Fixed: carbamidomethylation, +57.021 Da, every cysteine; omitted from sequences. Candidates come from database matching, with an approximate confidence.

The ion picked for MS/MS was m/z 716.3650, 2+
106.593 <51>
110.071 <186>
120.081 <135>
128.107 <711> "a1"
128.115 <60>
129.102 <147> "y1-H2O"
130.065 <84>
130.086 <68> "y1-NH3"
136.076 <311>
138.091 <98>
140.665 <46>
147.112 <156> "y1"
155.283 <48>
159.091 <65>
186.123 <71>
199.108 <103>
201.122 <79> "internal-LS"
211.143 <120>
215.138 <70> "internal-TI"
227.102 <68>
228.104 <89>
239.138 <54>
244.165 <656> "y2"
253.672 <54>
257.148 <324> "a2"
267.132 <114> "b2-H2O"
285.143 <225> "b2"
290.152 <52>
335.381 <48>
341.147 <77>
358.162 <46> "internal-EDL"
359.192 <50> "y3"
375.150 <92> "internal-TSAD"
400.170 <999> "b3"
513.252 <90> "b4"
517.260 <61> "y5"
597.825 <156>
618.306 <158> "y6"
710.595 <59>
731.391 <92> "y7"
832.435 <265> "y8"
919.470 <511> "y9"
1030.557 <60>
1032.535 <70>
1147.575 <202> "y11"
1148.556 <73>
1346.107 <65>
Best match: (+42.01)-LEDLSTITSADPK
Probability correct: 80%
Other possibilities: n/a

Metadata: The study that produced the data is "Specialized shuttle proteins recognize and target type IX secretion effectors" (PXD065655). Sampled organism(s): Flavobacterium johnsoniae. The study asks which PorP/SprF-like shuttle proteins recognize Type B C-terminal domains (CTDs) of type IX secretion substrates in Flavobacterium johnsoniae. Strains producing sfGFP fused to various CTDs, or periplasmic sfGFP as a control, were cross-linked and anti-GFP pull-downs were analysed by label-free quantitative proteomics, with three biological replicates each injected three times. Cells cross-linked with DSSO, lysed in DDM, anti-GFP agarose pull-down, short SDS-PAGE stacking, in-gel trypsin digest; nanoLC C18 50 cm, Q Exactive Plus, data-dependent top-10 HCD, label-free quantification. Recorded for this sample: strain: CJ1827 (streptomycin-resistant derivative of ATCC 17061); material: cell lysate; medium: Casitone Yeast Extract (CYE); extract: anti-GFP co-immunoprecipitation after DSSO cross-linking. Enzyme used for proteolysis: trypsin. Spectra were acquired on Q Exactive Plus. Multiply charged fragments may be listed at their singly charged m/z, since the data were charge-deconvoluted.